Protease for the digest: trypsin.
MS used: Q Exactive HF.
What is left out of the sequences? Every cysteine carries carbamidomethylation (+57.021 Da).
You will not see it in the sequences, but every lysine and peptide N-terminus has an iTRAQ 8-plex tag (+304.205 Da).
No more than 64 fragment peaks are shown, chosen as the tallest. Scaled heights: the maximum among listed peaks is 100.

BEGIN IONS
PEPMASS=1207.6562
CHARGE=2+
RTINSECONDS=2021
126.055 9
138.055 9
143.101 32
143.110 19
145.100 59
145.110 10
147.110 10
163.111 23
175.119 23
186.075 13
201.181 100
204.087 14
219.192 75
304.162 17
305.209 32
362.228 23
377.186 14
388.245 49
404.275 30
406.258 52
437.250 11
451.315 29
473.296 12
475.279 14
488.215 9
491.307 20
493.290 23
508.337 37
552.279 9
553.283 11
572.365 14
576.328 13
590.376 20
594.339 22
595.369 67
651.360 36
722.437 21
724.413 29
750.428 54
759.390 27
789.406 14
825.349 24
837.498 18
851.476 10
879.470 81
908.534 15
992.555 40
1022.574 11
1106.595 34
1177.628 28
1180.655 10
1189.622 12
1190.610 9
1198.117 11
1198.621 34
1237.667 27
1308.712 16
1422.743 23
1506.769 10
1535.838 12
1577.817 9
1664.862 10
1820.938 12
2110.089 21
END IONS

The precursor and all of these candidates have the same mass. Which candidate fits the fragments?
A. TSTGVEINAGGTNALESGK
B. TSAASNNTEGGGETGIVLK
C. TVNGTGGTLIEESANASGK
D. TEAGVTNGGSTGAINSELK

Choose A, TSTGVEINAGGTNALESGK. The counts of b and y ions that match are 24 for A, 3 for B, 5 for C and 2 for D.

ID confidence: 0.99
Peak assignments: 879.47 (b6), 595.37 (y3), 750.43 (b5), 406.26 (b1), 992.56 (b7), 508.34 (y2), 651.36 (b4), 1106.60 (b8), 451.32 (y1), 724.41 (y4), 1177.63 (b9), 1237.67 (y10), 1422.74 (y12), 493.29 (b2), 594.34 (b3), 722.44 (a5), 491.31 (y2-NH3), 837.50 (y5), 1308.71 (y11), 908.53 (y6), 475.28 (b2-H2O), 576.33 (b3-H2O), 1535.84 (y13), 1022.57 (y7), 1664.86 (y14), 1180.66 (y9), 851.48 (a6), 1506.77 (b13), 1577.82 (b14)